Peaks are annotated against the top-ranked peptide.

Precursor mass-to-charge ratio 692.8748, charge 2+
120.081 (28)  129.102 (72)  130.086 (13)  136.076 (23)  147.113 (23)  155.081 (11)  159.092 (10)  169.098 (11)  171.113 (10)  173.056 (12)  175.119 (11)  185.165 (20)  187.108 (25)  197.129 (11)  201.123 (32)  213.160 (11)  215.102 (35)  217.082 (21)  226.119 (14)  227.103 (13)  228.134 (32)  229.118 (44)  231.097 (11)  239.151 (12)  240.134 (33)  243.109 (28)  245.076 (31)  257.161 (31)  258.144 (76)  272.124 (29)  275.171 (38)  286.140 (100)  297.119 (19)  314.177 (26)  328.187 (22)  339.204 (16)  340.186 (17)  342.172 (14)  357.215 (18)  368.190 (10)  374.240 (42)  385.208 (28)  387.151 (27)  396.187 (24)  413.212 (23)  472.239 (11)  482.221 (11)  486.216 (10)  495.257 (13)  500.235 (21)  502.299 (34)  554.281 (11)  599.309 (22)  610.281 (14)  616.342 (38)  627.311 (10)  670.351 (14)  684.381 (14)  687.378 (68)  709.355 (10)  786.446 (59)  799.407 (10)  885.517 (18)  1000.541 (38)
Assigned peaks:
ion	m/z
y1 +K	147.113
y2 +Q	275.171
y3 +V	374.240
y5 +GA	502.299
y6 +N	616.342
y7 +A	687.378
y8 +V	786.446
y9 +V	885.517
y10 +D	1000.541
b2 +GD	173.056
b3 +I	286.140
b4 +V	385.208
b5 +D	500.235
b6 +V	599.309
y1-H2O	129.102
y1-NH3	130.086
y2-H2O	257.161
y3-NH3	357.215
y7-NH3	670.351
b5-H2O	482.221
a3	258.144
a5	472.239
internal VA	171.113
internal IV-CO	185.165
internal VD-CO	187.108
internal DI-CO	201.123
internal IV	213.160
internal VD	215.102
internal VQ	228.134
internal DI	229.118
internal ANG	243.109
internal DIV	328.187
Best match: GDIVDVVANGAVQK - 99%
Elemental formula: C59H101N17O21
Mass error: -0.5 ppm
Share of listed intensity explained: 66%
Backbone bonds with an ion: 11 of 13
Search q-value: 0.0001
Protein: 60S ribosomal protein L21-A (AA0117_g11844, A0A177E366)
Protein positions: 37-50
Observed mass: 1383.735 Da

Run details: Sample details: organism: Alternaria alternata; material: resting conidia. Proteins were proteolysed with trypsin. The spectra were recorded on Q Exactive.